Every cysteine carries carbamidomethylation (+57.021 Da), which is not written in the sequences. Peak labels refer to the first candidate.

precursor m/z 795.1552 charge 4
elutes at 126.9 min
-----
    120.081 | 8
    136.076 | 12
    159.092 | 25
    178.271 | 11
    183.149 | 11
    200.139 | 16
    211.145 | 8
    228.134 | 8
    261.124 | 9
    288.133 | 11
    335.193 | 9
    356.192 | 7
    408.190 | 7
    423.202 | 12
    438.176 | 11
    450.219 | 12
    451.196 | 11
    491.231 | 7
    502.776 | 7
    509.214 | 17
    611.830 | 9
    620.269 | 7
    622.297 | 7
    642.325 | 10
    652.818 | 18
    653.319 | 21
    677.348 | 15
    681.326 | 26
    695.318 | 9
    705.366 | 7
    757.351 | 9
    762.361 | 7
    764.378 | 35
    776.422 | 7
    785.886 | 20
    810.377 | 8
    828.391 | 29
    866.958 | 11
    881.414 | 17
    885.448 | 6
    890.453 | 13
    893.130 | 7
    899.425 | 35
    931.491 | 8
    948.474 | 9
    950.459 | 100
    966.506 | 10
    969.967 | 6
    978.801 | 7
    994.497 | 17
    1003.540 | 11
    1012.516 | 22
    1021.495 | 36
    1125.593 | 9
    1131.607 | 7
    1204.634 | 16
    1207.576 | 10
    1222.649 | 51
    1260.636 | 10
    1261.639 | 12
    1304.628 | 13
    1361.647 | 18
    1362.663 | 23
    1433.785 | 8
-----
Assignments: 120.081 [imm F]; 136.076 [imm Y]; 159.092 [imm W]; 200.139 [int. NL-CO]; 211.145 [b2-NH3]; 228.134 [int. NL]; 261.124 [int. PY]; 288.133 [int. TW]; 356.192 [int. NLQ]; 408.190 [int. PYF]; 450.219 [y9++]; 502.776 [b9++]; 611.830 [y12++]; 642.325 [y6]; 695.318 [int. PYFTW]; 757.351 [y7]; 810.377 [y8-H2O]; 828.391 [y8]; 881.414 [y9-H2O]; 885.448 [b15++]; 899.425 [y9]; 950.459 [y17-NH3++]; 969.967 [b16-NH3++]; 994.497 [y10-H2O]; 1012.516 [y10]; 1125.593 [y11]; 1204.634 [y12-H2O]; 1222.649 [y12]; 1261.639 [b11]
Likeliest peptide: GK(me3)SALMFNLQEPYFTWPLIAADGGYAFK
Estimated probability: 35%
Could also be: none found
Observed mass: 3176.592 Da

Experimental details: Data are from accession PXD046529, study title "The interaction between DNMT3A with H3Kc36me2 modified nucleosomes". The specimen is from Homo sapiens. The sample: material: recombinant DNMT3A1 (1-427) in complex with H3Kc36me2 nucleosomes; treatment: EDC/sulfo-NHS cross-linking; extract: gel bands above DNMT3A1 1-427, tryptic digest. Proteolysis: trypsin. Mass spectrometer used: Orbitrap Fusion Lumos.